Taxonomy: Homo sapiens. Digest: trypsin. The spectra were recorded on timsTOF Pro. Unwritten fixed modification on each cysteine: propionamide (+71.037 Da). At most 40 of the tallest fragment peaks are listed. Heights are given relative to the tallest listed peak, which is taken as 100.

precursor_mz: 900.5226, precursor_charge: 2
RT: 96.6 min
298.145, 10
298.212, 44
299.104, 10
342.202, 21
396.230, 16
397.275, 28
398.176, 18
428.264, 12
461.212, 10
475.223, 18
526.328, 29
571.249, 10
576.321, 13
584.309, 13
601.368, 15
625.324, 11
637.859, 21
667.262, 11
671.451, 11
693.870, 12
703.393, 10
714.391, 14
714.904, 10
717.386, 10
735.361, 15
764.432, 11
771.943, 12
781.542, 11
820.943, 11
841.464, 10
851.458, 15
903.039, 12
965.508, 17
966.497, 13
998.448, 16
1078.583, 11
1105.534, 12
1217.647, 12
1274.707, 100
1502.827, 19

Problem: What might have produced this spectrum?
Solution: ALLVEPVINSYLLAER (confident, 99%)

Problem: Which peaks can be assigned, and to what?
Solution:
y5: 601.368
y6: 764.432
y7: 851.458
y8: 965.508
y9: 1078.583
y11: 1274.707
y11 2+: 637.859
y13: 1502.827
b3: 298.212
b4: 397.275
b5: 526.328
y12-NH3 2+: 693.870
internal-LVE: 342.202

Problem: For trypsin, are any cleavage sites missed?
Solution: None present.

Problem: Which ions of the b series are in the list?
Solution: b3, b4 and b5.